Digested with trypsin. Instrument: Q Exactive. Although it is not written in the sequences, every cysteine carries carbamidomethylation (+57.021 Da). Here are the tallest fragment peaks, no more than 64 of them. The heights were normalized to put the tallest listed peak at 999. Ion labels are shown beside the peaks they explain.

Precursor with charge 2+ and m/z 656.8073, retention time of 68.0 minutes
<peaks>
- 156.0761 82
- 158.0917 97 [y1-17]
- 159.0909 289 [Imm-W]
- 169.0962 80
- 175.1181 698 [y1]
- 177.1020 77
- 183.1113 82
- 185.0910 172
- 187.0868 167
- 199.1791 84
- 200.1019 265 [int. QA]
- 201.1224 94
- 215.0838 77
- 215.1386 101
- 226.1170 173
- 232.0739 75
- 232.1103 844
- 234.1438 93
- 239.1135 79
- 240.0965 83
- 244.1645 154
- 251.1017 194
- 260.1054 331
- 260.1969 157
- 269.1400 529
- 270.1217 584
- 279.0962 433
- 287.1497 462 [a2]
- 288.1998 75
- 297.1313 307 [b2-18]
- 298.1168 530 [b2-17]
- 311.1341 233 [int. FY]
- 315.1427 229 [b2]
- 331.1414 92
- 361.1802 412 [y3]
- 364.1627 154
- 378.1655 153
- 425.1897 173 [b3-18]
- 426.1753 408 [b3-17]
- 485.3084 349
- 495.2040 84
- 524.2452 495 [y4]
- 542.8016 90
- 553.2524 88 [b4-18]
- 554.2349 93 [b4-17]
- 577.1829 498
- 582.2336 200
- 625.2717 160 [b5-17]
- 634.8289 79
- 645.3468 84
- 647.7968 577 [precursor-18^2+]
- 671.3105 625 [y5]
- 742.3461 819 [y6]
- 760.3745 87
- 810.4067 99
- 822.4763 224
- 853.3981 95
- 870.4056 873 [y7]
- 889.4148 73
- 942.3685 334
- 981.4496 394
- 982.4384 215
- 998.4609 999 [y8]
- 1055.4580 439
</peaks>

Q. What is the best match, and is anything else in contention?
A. QWQQAFYGER, probability 99%

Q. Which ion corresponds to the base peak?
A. Ion y8 is the peak at m/z 998.4609: the last 8 residues (QQAFYGER), charge 1+.

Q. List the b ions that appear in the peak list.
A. b2.

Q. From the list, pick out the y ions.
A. y1, y3, y4, y5, y6, y7 and y8.

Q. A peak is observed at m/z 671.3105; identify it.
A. m/z: 671.3105 | Ion: y5 | Description: the last 5 residues (FYGER), charge 1+